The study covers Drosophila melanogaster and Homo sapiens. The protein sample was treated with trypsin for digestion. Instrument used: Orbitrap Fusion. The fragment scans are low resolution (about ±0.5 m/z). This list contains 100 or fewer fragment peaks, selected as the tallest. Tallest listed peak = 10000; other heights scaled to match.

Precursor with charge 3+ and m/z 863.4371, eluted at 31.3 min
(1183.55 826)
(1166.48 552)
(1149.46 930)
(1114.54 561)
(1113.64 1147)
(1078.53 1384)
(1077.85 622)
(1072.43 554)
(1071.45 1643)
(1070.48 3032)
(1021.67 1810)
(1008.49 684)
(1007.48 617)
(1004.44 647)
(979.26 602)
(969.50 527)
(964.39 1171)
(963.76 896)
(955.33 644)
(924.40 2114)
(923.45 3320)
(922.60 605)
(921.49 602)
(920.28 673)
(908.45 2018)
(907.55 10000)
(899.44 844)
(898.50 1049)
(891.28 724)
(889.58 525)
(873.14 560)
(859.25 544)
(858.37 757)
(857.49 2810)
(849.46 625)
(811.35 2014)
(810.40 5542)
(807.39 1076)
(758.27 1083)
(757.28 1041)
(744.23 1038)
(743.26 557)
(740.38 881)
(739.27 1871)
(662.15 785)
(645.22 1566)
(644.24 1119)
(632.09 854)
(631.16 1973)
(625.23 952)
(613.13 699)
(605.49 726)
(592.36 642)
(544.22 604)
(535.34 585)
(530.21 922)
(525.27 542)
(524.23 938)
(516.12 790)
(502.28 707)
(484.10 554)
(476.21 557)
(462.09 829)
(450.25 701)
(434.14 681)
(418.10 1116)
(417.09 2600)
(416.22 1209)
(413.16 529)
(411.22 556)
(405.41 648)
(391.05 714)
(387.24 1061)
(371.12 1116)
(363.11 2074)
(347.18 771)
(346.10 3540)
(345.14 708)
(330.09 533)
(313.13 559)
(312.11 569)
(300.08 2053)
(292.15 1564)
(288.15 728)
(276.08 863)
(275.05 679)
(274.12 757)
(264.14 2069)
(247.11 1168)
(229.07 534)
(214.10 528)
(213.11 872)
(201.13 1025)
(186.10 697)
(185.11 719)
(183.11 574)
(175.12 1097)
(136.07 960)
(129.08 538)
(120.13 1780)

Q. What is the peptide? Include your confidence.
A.
* QYAALDLPDSSEDLFIANTHVLR (prob. 99%)

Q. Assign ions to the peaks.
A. 120.13 is immonium F; 136.07 is immonium Y; 175.12 is y1; 264.14 is a2; 288.15 is y2; 292.15 is b2; 345.14 is b3-H2O; 346.10 is b3-NH3; 363.11 is b3; 387.24 is y3; 416.22 is b4-H2O; 417.09 is b4-NH3; 434.14 is b4; 524.23 is y4; 530.21 is b5-NH3; 592.36 is y10++; 625.23 is y5; 644.24 is b6-H2O; 645.22 is b6-NH3; 739.27 is y6; 740.38 is y6 isotope; 757.28 is b7-H2O; 758.27 is b7-NH3 or y13++; 810.40 is y7; 811.35 is y7 isotope; 857.49 is p-H2O+++; 898.50 is y16-H2O++; 907.55 is y16++; 923.45 is y8; 924.40 is y8 isotope; 964.39 is y17++; 969.50 is b9-H2O; 1021.67 is y18++; 1070.48 is y9; 1071.45 is y9 isotope; 1078.53 is y19++; 1113.64 is y20++; 1149.46 is y21++; 1183.55 is y10

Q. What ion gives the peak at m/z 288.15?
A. What appears at m/z 288.15 is y2, namely the last 2 residues (LR), charge 1+.

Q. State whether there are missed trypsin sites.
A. Missed cleavages: none.

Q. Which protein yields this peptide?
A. Nucleosome-remodeling factor subunit NURF301 (E(bx), Q9W0T1, Drosophila melanogaster), residues 171 to 193.